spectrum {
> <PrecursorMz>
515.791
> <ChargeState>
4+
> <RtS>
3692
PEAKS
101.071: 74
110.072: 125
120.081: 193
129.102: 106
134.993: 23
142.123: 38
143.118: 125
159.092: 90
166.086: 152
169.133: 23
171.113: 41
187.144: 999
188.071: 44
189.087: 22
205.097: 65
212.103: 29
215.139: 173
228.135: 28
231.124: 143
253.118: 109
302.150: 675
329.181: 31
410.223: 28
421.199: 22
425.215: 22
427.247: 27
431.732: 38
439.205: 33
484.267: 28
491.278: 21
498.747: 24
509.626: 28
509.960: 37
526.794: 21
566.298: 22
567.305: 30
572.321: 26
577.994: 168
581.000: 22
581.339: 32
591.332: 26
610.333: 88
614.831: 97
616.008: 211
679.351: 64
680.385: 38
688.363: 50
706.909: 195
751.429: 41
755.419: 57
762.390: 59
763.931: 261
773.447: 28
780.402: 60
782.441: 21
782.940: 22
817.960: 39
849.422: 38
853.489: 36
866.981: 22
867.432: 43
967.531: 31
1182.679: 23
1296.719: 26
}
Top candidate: TINPAKRITADQALKHPW
P(correct): 99%
PTMs: none
Elemental formula: C93H150N28O25
Intensity explained: 54%
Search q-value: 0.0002
Annotation:
y1: 205.097
y2: 302.150
y3: 439.205
y4: 567.305
y5: 680.385
y6: 751.429
y13^2+: 782.441
y14^2+: 817.960
y15^3+: 577.994
y16^3+: 616.008
b2: 215.139
b3: 329.181
b11^2+: 591.332
y3-H2O: 421.199
y7-NH3^2+: 431.732
a2: 187.144
NP internal: 212.103
IN internal: 228.135
imm(Q): 101.071
imm(H): 110.072
imm(W): 159.092
y13^2+ isotope: 782.940

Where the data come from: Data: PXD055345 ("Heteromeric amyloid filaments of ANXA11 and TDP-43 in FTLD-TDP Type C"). Species sampled: Homo sapiens. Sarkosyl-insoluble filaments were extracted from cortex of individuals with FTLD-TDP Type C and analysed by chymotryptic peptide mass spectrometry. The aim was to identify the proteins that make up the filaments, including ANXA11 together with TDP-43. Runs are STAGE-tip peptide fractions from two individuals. Experimental condition: material: prefrontal cortex, sarkosyl-insoluble filament extract; clinical group: FTLD-TDP type C; extract: sarkosyl-insoluble, chymotrypsin digest; fraction: 3. Proteins were digested with chymotrypsin. Fragmentation was carried out by HCD, with Q Exactive Plus as the instrument.